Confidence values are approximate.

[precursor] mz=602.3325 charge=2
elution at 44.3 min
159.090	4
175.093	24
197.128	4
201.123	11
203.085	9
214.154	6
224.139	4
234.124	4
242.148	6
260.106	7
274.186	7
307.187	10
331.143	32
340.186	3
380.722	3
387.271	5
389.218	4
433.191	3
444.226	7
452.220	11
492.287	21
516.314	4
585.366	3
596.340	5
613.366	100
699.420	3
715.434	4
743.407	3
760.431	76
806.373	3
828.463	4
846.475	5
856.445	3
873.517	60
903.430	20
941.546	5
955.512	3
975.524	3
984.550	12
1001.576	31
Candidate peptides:
#1 AMQLFPELVR - 0.99
Formula: C55H90N14O14S; Calculated mass: 1202.6482 Da; Precursor mass error: +1.9 ppm; Matched intensity: 77%; Bond coverage: 7 of 9; Neutral mass: 1202.650 Da; Cleavage: one end was not made by the enzyme; Order not shown by the fragments: A1-M2, V9-R10
Fragment assignments: 274.19: y2, 387.27: y3, 516.31: y4, 613.37: y5, 307.19: y5++, 760.43: y6, 380.72: y6++, 873.52: y7, 1001.58: y8, 203.09: b2, 331.14: b3, 444.23: b4, 596.34: y5-NH3, 743.41: y6-NH3, 984.55: y8-NH3, 492.29: y8-H2O++, 214.15: int. QL-CO, 242.15: int. QL, 260.11: int. MQ, 340.19: int. PEL, 389.22: int. QLF

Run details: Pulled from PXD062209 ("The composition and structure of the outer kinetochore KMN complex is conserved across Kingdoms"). The sample analysed here came from Arabidopsis thaliana. Recorded for this sample: material: cell suspension culture; extract: GSrhino affinity purification, on-bead digest. Protease used: trypsin. Instrument used: Q Exactive.